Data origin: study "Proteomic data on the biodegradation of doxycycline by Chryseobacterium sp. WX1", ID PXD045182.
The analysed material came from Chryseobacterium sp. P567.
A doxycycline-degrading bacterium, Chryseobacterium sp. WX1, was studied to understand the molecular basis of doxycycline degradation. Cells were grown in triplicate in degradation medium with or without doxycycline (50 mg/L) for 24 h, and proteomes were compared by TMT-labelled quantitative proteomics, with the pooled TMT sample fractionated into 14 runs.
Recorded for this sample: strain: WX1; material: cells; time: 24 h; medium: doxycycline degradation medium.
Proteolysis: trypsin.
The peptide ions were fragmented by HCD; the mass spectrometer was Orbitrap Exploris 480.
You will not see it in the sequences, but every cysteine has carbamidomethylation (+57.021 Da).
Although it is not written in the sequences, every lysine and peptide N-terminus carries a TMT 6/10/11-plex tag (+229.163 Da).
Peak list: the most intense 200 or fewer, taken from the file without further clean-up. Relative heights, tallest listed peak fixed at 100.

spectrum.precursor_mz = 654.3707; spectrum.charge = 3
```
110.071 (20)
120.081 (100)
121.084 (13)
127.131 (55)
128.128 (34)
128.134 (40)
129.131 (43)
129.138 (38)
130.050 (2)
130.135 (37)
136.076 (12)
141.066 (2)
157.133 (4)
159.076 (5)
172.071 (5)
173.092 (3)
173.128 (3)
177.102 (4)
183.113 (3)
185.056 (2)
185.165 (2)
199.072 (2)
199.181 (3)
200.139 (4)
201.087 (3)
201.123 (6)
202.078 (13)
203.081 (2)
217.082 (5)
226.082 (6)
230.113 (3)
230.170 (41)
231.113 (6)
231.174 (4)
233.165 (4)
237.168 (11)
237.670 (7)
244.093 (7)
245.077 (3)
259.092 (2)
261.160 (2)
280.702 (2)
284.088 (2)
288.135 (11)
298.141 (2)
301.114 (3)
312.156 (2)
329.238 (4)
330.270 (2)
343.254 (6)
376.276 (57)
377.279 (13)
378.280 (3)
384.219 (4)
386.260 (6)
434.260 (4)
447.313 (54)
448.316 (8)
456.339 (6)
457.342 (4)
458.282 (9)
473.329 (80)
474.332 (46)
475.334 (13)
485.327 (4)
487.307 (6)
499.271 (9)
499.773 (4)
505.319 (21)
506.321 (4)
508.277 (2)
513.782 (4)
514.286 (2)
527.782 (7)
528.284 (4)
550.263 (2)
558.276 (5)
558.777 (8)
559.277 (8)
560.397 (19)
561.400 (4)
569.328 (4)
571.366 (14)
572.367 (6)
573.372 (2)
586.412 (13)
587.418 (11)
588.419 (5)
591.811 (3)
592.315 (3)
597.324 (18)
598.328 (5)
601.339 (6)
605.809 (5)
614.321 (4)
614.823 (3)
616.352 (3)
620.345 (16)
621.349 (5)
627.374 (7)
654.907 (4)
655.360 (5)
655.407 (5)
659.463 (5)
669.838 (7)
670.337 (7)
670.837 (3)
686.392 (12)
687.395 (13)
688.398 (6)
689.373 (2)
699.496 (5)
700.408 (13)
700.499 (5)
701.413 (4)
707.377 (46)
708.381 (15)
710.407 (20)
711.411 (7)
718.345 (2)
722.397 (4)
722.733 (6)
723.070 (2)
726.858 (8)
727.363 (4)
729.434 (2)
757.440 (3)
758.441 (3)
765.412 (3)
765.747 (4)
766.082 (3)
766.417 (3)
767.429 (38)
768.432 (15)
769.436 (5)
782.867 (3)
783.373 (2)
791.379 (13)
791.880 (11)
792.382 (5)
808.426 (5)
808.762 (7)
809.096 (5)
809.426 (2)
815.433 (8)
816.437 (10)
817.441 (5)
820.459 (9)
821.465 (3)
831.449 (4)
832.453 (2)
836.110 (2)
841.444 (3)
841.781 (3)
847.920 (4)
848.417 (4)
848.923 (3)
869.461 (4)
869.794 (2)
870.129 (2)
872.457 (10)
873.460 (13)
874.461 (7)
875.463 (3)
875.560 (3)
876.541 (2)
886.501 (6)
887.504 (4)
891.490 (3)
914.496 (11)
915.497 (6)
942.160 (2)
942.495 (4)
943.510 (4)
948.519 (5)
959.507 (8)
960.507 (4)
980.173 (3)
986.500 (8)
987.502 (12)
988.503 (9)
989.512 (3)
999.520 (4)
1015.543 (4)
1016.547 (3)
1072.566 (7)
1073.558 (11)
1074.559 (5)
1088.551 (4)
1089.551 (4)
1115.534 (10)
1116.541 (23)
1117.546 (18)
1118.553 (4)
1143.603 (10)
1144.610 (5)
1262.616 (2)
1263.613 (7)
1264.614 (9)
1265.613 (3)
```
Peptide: LLDDEGNEFILPK - confident, 99%
Mods: only the fixed ones | Chemical formula: C84[13C]8H147N17[15N]2O27 | Share of listed intensity explained: 41% | Backbone bonds with an ion: 12 of 12 | Neutral mass: 1960.090 Da | Peptide ends: one end was not made by the enzyme | Order taken from the database: none
Peak assignments: 376.276 y1, 473.329 y2, 237.168 y2++, 586.412 y3, 699.496 y4, 343.254 b1, 456.339 b2, 571.366 b3, 686.392 b4, 815.433 b5, 872.457 b6, 986.500 b7, 1115.534 b8, 1262.616 b9, 301.114 internal EGN, 120.081 imm F, 230.170 whole tag, 127.131 tag reporter, 128.128 tag reporter, 128.134 tag reporter, 129.131 tag reporter, 129.138 tag reporter, 130.135 tag reporter, 121.084 imm F M+1, 231.174 whole tag M+1, 237.670 y2++ M+1, 377.279 y1 M+1, 378.280 y1 M+2, 474.332 y2 M+1, 475.334 y2 M+2, 572.367 b3 M+1, 573.372 b3 M+2